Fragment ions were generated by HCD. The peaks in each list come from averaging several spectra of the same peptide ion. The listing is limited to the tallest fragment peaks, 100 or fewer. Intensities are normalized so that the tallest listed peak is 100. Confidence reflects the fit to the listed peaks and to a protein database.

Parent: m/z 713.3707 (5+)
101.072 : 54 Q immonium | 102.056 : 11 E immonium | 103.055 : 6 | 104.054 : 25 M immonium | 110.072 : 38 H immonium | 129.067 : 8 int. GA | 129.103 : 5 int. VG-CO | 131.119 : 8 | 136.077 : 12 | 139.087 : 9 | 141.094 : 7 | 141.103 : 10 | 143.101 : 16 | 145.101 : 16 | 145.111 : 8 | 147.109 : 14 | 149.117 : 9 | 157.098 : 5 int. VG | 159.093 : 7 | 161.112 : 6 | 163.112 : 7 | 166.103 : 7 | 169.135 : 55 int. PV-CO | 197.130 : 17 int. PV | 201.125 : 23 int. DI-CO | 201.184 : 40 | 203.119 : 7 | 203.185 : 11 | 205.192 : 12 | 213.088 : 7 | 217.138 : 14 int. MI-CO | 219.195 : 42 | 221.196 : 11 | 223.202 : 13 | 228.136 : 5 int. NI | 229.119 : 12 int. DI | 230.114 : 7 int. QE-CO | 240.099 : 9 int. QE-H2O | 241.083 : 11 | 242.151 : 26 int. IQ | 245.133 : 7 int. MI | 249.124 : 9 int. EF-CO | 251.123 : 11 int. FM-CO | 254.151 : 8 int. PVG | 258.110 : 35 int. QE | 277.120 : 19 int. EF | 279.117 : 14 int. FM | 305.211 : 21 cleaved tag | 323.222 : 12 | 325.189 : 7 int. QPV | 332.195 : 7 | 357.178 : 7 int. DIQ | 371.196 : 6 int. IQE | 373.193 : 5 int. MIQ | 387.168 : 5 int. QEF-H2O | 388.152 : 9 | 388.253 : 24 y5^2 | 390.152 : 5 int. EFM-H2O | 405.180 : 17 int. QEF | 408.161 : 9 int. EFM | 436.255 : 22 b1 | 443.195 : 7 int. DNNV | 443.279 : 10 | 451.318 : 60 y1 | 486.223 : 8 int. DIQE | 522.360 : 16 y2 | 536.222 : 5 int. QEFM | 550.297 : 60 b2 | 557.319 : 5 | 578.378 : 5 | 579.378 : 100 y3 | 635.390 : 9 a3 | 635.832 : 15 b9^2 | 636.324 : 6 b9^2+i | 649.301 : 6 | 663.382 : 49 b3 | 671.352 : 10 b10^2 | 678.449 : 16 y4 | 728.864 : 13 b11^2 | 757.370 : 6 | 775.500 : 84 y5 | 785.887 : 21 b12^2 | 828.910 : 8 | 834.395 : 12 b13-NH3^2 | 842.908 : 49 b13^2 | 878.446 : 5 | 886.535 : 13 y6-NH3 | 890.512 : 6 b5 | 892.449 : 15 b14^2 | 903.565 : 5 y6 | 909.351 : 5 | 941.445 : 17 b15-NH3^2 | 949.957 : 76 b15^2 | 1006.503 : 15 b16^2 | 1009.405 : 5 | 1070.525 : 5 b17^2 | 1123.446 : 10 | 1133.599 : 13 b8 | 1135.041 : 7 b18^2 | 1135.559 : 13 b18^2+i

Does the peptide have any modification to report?
Yes, namely an iTRAQ 8-plex tag on the N-terminus and an iTRAQ 8-plex tag on K27.

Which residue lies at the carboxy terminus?
K (lysine).

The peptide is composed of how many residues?
27 residues long.

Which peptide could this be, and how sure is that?
[+304.2054]-MNIINGGEHADNNVDIQEFMIQPVGAK[+304.2054] [confident, 99%]